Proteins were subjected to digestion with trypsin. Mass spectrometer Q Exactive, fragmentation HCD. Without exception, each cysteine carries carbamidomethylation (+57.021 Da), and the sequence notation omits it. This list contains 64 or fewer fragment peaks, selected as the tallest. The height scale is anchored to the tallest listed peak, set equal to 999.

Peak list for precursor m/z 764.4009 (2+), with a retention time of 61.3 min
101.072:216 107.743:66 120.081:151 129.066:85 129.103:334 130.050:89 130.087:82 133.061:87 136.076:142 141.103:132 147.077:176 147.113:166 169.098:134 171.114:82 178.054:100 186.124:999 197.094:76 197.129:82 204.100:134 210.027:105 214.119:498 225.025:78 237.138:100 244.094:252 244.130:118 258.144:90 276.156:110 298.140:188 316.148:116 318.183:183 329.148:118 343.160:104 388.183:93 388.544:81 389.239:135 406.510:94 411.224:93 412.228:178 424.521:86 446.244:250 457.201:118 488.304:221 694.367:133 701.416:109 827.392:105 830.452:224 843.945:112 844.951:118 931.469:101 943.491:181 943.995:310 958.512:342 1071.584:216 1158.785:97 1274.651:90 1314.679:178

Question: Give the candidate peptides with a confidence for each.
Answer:
1. NVDQLQENVVLEK, probability 90%

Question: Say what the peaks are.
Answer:
147.113,y1
276.156,y2
389.239,y3
488.304,y4
701.416,y6
830.452,y7
958.512,y8
1071.584,y9
1314.679,y11
214.119,b2
329.148,b3
457.201,b4
827.392,b7
129.103,y1-H2O
130.087,y1-NH3
258.144,y2-H2O
197.094,b2-NH3
186.124,a2
343.160,VDQ internal
101.072,imm Q

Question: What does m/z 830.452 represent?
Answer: The ion y7 accounts for m/z 830.452: the last 7 residues (ENVVLEK), charge 1+.

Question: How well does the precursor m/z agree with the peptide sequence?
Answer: The expected m/z is 764.4043, making the error -4.4 ppm.